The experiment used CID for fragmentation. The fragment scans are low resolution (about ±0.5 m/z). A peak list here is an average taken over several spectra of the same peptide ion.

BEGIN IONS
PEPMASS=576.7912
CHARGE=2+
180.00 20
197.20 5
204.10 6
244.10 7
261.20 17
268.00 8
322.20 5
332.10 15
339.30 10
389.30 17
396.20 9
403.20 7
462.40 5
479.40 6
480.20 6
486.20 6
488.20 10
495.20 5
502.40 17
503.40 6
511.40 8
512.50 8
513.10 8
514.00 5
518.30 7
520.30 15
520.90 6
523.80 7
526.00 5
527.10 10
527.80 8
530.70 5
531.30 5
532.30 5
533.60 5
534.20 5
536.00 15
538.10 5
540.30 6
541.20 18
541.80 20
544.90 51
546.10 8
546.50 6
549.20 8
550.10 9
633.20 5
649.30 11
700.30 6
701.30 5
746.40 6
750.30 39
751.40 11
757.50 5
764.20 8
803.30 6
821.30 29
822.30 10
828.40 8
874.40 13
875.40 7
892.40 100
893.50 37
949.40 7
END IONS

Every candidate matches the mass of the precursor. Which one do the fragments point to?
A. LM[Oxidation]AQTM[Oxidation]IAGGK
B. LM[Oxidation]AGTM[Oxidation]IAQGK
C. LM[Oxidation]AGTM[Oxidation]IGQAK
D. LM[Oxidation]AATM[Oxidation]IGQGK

Chosen: D (LM[Oxidation]AATM[Oxidation]IGQGK).

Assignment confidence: 0.99
Peak labels: y2+ 204.10 | b2+ 261.20 | y3+ or b3+ 332.10 | y4+ 389.30 | b4+ 403.20 | b5-H2O+ 486.20 | y10-H2O++ 511.40 | y10++ 520.30 | b6-H2O+ 633.20 | y6+ 649.30 | b7-H2O+ 746.40 | y7+ 750.30 | y7+ 13C 751.40 | b7+ 764.20 | b8+ or y8+ 821.30 | y9-H2O+ 874.40 | y9+ 892.40 | y9+ 13C 893.50 | b9+ 949.40